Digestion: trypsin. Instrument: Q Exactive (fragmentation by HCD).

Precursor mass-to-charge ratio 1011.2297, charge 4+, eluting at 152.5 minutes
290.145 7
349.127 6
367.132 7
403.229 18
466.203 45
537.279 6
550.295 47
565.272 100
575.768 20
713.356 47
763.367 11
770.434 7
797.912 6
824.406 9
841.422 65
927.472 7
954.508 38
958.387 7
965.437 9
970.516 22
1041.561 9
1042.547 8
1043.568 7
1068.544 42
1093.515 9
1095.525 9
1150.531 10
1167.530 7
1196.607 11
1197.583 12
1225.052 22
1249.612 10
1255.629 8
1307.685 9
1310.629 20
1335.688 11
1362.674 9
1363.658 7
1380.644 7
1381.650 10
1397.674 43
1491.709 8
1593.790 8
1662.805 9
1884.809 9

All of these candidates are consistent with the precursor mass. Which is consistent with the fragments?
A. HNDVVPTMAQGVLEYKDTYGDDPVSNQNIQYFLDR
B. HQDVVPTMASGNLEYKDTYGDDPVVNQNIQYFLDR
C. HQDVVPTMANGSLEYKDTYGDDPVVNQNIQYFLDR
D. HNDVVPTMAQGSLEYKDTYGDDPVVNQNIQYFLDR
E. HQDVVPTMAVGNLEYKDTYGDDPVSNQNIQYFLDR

A
Matched b and y ions per candidate: 24 for A, 9 for B, 12 for C, 17 for D and 16 for E.

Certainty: near certain, 99%
Ion assignments: 290.145 [y(2)]; 403.229 [y(3)]; 550.295 [y(4)]; 713.356 [y(5)]; 841.422 [y(6)]; 954.508 [y(7)]; 1068.544 [y(8)]; 1196.607 [y(9)]; 1310.629 [y(10)]; 1397.674 [y(11)]; 1593.790 [y(13)]; 367.132 [b(3)]; 466.203 [b(4)]; 565.272 [b(5)]; 763.367 [b(7)]; 965.437 [b(9)]; 1093.515 [b(10)]; 1150.531 [b(11)]; 575.768 [b(11)(2+)]; 1249.612 [b(12)]; 1362.674 [b(13)]; 1491.709 [b(14)]; 1167.530 [b(21)(2+)]; 1225.052 [b(22)(2+)]; 824.406 [y(6)-NH3]; 1380.644 [y(11)-NH3]; 349.127 [b(3)-H2O]; 537.279 [a(5)]; 1381.650 [y(11)-NH3 M+1]